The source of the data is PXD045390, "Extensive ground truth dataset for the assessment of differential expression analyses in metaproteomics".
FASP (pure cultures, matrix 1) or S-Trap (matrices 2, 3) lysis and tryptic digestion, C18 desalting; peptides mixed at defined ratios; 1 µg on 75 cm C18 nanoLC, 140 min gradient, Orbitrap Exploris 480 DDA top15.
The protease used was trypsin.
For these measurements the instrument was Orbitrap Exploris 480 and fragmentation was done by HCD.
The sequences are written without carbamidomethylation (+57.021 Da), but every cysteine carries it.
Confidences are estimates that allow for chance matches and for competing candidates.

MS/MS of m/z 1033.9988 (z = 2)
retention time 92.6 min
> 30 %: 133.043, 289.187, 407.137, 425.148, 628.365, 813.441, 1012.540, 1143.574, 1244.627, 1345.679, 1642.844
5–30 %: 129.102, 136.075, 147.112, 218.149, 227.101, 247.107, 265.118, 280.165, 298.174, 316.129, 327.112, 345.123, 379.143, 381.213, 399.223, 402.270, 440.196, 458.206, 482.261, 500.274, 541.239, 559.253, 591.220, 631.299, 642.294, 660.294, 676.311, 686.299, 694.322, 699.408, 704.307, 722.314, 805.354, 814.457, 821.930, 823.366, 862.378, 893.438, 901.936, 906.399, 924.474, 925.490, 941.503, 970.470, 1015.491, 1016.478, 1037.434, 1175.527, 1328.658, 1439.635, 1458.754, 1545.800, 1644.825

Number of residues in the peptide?
19 amino acid residues.

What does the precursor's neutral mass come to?
From (m/z − 1.00728) × 2 we get 2065.983 Da.

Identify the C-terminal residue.
The residue is lysine (K).

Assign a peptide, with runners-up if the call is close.
YTCPSLTTMAQNAPEIAAK
Assignment confidence: 99%

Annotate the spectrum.
147.112 y1; 218.149 y2; 289.187 y3; 402.270 y4; 628.365 y6; 699.408 y7; 813.441 y8; 941.503 y9; 1012.540 y10; 1143.574 y11; 1244.627 y12; 1345.679 y13; 1458.754 y14; 1545.800 y15; 1642.844 y16; 821.930 y16^2+; 901.936 y17^2+; 265.118 b2; 425.148 b3; 722.314 b6; 823.366 b7; 1439.635 b13; 129.102 y1-H2O; 924.474 y9-NH3; 1328.658 y13-NH3; 893.438 y17-NH3^2+; 247.107 b2-H2O; 407.137 b3-H2O; 591.220 b5-H2O; 704.307 b6-H2O; 805.354 b7-H2O; 906.399 b8-H2O; 1037.434 b9-H2O; 694.322 a6; 227.101 int. PE; 280.165 int. PSL-H2O; 298.174 int. PSL; 327.112 int. CPS-H2O; 345.123 int. CPS; 399.223 int. PSLT; 458.206 int. CPSL; 482.261 int. PEIAA; 500.274 int. PSLTT; 133.043 Imm-C(cam); 136.075 Imm-Y

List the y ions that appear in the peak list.
y1, y2, y3, y4, y6, y7, y8, y9, y10, y11, y12, y13, y14, y15, y16 and y17.

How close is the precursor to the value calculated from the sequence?
Error in ppm: +0.9 (calculated m/z 1033.9979).

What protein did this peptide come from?
HTH-type transcriptional regulator (pRL120022, Q1M581, Rhizobium johnstonii), residues 291 to 309; it is shared, with other genes numbering 14.

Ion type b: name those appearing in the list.
b2, b3, b6, b7 and b13.